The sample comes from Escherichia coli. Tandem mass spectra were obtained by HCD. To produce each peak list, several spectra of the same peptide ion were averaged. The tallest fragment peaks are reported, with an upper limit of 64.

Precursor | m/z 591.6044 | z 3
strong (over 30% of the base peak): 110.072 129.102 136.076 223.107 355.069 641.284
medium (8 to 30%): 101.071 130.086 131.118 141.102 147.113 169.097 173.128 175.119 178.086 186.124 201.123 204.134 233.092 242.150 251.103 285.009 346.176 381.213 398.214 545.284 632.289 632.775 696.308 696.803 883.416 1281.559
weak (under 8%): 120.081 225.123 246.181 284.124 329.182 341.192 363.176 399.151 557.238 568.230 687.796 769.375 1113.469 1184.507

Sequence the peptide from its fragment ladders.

Converting the precursor at m/z 591.6044 (3+) to neutral mass gives 1771.791 Da.

y ions in order from the C-terminus, measured from water plus a proton (19.018):
y1 147.113: +128.095 = K
y2 204.134: +57.021 = G
y3 341.192: +137.058 = H
y4 398.214: +57.022 = G
y5 545.284: +147.070 = F
y7 769.375: +224.091 = a gap that may be H + S (this step gives no order)
y8 883.416: +114.041 = N
y10 1113.469: +230.053 = possibly D + D
y11 1184.507: +71.038 = A
y12 1281.559: +97.052 = P
Going from the last y ion to the whole peptide (MH+): 491.24 = a gap (residues unknown)

What the steps support is [491.24 Da]PA[230.053 Da]N[224.091 Da]FGHGK; they leave the rest open.

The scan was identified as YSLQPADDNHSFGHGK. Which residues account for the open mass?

491.24: YSLQ, 491.238 by calculation
230.053: DD, 230.054 by calculation
224.091: HS, 224.091 by calculation
Whole peptide: calculated 1771.791 Da, measured 1771.791.

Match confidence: 99%
Marked peaks: 101.071 = Imm-Q; 110.072 = Imm-H; 120.081 = Imm-F; 129.102 = y1-18; 130.086 = y1-17; 136.076 = Imm-Y; 141.102 = int PA-28; 147.113 = y1; 169.097 = int PA; 173.128 = int SL-28; 186.124 = y2-18; 201.123 = int SL; 204.134 = y2; 223.107 = a2; 233.092 = b2-18; 242.150 = int LQ; 251.103 = b2; 284.124 = int PAD; 329.182 = int SLQ; 341.192 = y3; 346.176 = b3-18; 398.214 = y4; 399.151 = int PADD; 545.284 = y5; 557.238 = y10^2+; 632.775 = y12-17^2+; 641.284 = y12^2+; 696.308 = y13-18^2+; 696.803 = y13-17^2+; 769.375 = y7; 883.416 = y8; 1113.469 = y10; 1184.507 = y11; 1281.559 = y12